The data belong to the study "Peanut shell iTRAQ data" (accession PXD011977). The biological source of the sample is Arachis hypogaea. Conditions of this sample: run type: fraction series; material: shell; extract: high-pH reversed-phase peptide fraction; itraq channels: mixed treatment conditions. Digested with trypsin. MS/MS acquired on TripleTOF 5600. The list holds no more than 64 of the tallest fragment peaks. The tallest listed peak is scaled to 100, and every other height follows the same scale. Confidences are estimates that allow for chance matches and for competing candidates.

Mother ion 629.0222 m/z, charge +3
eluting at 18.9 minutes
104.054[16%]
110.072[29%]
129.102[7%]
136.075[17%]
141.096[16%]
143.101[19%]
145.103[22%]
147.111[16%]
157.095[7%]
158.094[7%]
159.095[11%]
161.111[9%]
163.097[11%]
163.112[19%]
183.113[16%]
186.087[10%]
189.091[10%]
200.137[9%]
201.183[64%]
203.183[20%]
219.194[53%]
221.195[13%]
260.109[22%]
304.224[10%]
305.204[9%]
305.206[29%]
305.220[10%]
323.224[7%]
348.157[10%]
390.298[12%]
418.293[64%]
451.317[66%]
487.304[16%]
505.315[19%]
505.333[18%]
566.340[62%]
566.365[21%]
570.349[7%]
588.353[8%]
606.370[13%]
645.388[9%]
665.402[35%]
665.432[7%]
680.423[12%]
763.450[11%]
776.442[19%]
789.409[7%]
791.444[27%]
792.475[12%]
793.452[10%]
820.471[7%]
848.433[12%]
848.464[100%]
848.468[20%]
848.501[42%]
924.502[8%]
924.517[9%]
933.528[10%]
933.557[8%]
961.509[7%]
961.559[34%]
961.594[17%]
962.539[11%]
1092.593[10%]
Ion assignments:
mz,ion
451.317,y1
418.293,b1
566.340,y2
665.402,y3
961.559,b7
791.444,b5
848.468,b6
776.442,y4-NH3
505.333,b2
104.054,M immonium
487.304,b2-H2O
606.370,b3
390.298,a1
763.450,a5
793.452,y4
1092.593,b8
645.388,b4-H2O
924.517,y5
933.557,a7
588.353,b3-H2O
820.471,a6
Top hit: [iTRAQ8plex]-LSTGQGLMQVDK[iTRAQ8plex]
Probability: 99%
Modified residues: an iTRAQ 8-plex tag on the N-terminus and an iTRAQ 8-plex tag on K12; Molecular formula: C67[13C]14H141N21[15N]2O25S; Theoretical neutral mass: 1884.0600 Da; Mass error: -8.1 ppm; Explained intensity: 38%; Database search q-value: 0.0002